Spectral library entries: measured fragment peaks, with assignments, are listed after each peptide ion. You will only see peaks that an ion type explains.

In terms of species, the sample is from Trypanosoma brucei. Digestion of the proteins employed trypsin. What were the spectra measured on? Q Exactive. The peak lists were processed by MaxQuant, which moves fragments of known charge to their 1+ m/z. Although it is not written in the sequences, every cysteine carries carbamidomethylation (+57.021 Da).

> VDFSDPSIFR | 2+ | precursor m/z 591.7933
120.081 87 immonium F
158.093 3 y1-NH3
173.129 3 internal-SI-CO
175.119 15 y1
187.108 11 a2
201.124 6 internal-SI
207.113 5 internal-FS-CO
215.103 15 b2
235.109 10 internal-FS
322.187 3 y2
602.333 5 y5-NH3
619.357 100 y5
734.386 3 y6
821.417 16 y7
968.484 16 y8
1083.518 11 y9
Probability: 99%

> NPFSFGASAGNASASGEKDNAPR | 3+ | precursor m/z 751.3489
120.081 60 immonium F
184.108 13 a2
195.076 10 b2-NH3
212.103 21 b2
272.171 14 y2
341.161 16 b3-H2O
342.145 33 b3-NH3
359.171 33 b3
428.194 11 b4-H2O
429.176 16 b4-NH3
457.253 32 y4
572.278 11 y5
700.373 9 y6
886.437 24 y8
947.433 30 y20(2+)
973.468 42 y9
1044.509 30 y10
1131.539 57 y11
1202.572 21 y12
1373.640 36 y14
1444.674 25 y15
1531.708 56 y16
1602.743 35 y17
1642.753 12 y18-NH3
1659.766 100 y18
1806.844 44 y19
2040.921 14 y21
Probability: 99%

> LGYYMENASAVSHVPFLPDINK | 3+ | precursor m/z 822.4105
110.072 11 immonium H
120.081 5 immonium F
129.103 10 y1-H2O
136.076 100 immonium Y
147.113 6 y1
171.113 6 b2
213.087 5 internal-PD
228.135 5 internal-IN
245.130 5 internal-PF
261.156 14 y2
299.140 12 internal-YY-CO
324.167 5 internal-VSH
327.135 7 internal-YY
334.177 22 b3
374.241 8 y3
384.156 9 internal-GYY
570.294 5 internal-PFLPD
586.321 43 y5
699.409 6 y6
854.956 4 y16(2+)
943.527 63 y8
1042.595 7 y9
1266.690 8 y11
1594.863 5 y15
1837.946 18 y17
1968.988 19 y18
2132.056 10 y19
Probability: 99%

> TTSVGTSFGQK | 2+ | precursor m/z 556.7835
101.071 19 immonium Q
120.081 15 immonium F
129.103 77 y1-H2O
130.087 54 y1-NH3
147.113 44 y1
175.106 28 a2
185.092 22 b2-H2O
203.103 31 b2
272.124 29 b3-H2O
332.193 13 y3
566.291 11 y5
667.339 15 y6
724.363 100 y7
823.427 18 y8
910.464 51 y9
Probability: 99%

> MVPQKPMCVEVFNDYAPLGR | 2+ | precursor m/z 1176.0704
175.119 1 y1
198.124 8 internal-PQ-CO
203.121 3 a2
226.119 75 internal-PQ
231.117 3 b2
257.161 2 internal-QK
310.154 1 b3-H2O
354.214 69 internal-PQK
442.278 12 y4
453.283 1 internal-VPQK
513.311 3 y5
676.377 21 y6
791.411 1 y7
905.442 1 y8
939.935 2 y16-NH3(2+)
1052.508 15 y9
1151.568 6 y10
1280.615 13 y11
1379.707 2 y12
1767.821 78 y15
1895.913 40 y16
2121.027 100 y18
Probability: 99%